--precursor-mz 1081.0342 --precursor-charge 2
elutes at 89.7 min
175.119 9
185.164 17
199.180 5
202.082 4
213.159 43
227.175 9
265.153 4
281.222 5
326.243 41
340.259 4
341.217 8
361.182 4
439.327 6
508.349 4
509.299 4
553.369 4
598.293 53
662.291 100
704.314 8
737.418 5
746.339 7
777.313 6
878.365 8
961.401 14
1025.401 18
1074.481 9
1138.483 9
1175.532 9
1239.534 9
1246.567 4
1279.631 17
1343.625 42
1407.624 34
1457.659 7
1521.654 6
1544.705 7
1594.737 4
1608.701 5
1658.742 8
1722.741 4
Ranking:
1. VILLNSNPATIM(ox)TDPGM(ox)ADR (confident)
PTMs: oxidation on M12 and oxidation on M17; Calculated mass: 2160.0555 Da; Precursor mass error: -0.8 ppm; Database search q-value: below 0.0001; Source protein: Carbamoyl phosphate synthase arginine-specific large chain, chloroplastic (CHLRE_08g358580v5, A0A2K3DGA4); Residues: 124-143
Identified fragments:
662.291,y6
598.293,y6-CH4SO
213.159,b2
1343.625,y13-CH4SO
326.243,b3
1407.624,y13
1025.401,y9
185.164,a2
961.401,y9-CH4SO
1175.532,y11-CH4SO
1239.534,y11
227.175,internal IL
1138.483,y10
1074.481,y10-CH4SO
175.119,y1
1658.742,y16-CH4SO
704.314,y13++
341.217,internal LLN
878.365,y8
1457.659,y14-CH4SO
1544.705,y15-CH4SO
439.327,b4
777.313,y7
1521.654,y14
199.180,internal IL-CO
737.418,b7-NH3
1608.701,y15
1722.741,y16
361.182,y3
202.082,internal NS
553.369,b5
1246.567,y12-CH4SO
340.259,internal ILL

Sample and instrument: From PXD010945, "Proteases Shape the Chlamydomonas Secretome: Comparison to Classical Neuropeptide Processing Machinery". The sample was taken from Chlamydomonas reinhardtii. Sample details: material: soluble secretome of mating gametes; extract: SDS-PAGE gel slice, tryptic digest. Peptides were produced with trypsin as the protease. For these measurements the instrument was Orbitrap Fusion.